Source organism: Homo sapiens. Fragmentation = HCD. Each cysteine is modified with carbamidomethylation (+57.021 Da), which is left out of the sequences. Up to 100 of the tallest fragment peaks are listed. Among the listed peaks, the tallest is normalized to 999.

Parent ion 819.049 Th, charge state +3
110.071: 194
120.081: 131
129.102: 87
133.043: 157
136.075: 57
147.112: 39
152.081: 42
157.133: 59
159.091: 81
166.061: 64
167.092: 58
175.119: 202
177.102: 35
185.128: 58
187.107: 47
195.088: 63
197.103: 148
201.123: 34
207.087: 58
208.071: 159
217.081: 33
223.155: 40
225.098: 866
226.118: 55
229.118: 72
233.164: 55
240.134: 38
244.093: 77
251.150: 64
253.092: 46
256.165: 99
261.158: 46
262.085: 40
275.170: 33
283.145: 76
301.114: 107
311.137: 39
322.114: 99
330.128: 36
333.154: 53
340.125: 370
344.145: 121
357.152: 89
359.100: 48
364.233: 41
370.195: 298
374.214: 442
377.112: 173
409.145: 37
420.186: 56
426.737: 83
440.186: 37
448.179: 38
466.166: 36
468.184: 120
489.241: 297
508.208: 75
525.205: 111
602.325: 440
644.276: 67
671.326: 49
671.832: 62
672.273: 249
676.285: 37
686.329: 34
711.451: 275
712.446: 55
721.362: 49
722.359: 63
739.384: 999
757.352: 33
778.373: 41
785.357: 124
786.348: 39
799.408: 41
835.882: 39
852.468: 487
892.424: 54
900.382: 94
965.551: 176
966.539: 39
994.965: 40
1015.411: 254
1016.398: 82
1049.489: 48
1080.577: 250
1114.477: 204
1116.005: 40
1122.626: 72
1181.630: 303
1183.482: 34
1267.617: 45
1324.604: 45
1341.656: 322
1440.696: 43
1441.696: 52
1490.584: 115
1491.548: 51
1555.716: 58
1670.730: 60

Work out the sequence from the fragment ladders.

The uncharged mass of the precursor at m/z 819.049 (3+) is 2454.125 Da.

Stepping through the y ions from the C-terminus, beginning from water plus a proton (19.018):
y1 175.119: +156.101 = R
y3 374.214: +199.095 = maybe A + Q; order not shown
y4 489.241: +115.027 = D
y5 602.325: +113.084 = L/I
y6 739.384: +137.059 = H
y7 852.468: +113.084 = L/I
y8 965.551: +113.083 = L/I
y9 1080.577: +115.026 = D
y10 1181.630: +101.053 = T
y11 1341.656: +160.026 = C(+57.02)
Step from the final y ion to the whole peptide (MH+): 1113.48 = a stretch of undetermined residues

Take a proton (1.007) as the start and read the b series from the N-terminus:
b2 225.098: +224.091 = maybe H + S; order not shown
b3 340.125: +115.027 = D
b4 468.184: +128.059 = Q
b5 525.205: +57.021 = G
b6 672.273: +147.068 = F
b7 785.357: +113.084 = L/I
b8 900.382: +115.025 = D
b9 1015.411: +115.029 = D
b10 1114.477: +99.066 = V
b ion 1490.584: +376.107 = a stretch of undetermined residues

So far the sequence reads [224.091 Da]DQGFLDDVCTDLLHLD[199.095 Da]R, with masses in place of the unread parts. Any L could be I.

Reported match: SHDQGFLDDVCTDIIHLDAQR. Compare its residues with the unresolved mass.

- SH: calculated 224.091, observed 224.091
- AQ: calculated 199.096, observed 199.095
Total: 2454.123 Da calculated, 2454.125 Da from the precursor.

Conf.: confident, 99%
Fragment annotation: 110.071: immonium H, 120.081: immonium F, 133.043: immonium C(cam), 175.119: y1, 197.103: a2, 201.123: int(LD-CO), 207.087: b2-H2O, 217.081: int(TD), 223.155: int(IH-CO), 225.098: b2, 229.118: int(LD), 233.164: int(FL-CO), 244.093: int(DQ), 251.150: int(IH), 253.092: int(HD), 261.158: int(FL), 262.085: int(CT), 301.114: int(DQG), 322.114: b3-H2O, 330.128: int(DDV), 333.154: int(QGF), 340.125: b3, 344.145: int(LDD), 359.100: int(CTD-H2O), 364.233: int(IIH), 370.195: y6²⁺, 374.214: y3, 377.112: int(CTD), 426.737: y7²⁺, 440.186: a4, 448.179: int(DQGF), 468.184: b4, 489.241: y4, 508.208: b9²⁺, 525.205: b5, 602.325: y5, 644.276: a6, 671.326: y11²⁺, 671.832: y11²⁺ M+1, 672.273: b6, 722.359: y6-NH3, 739.384: y6, 778.373: y13²⁺, 785.357: b7, 852.468: y7, 900.382: b8, 965.551: y8, 1015.411: b9, 1080.577: y9, 1114.477: b10, 1181.630: y10, 1341.656: y11, 1490.584: b13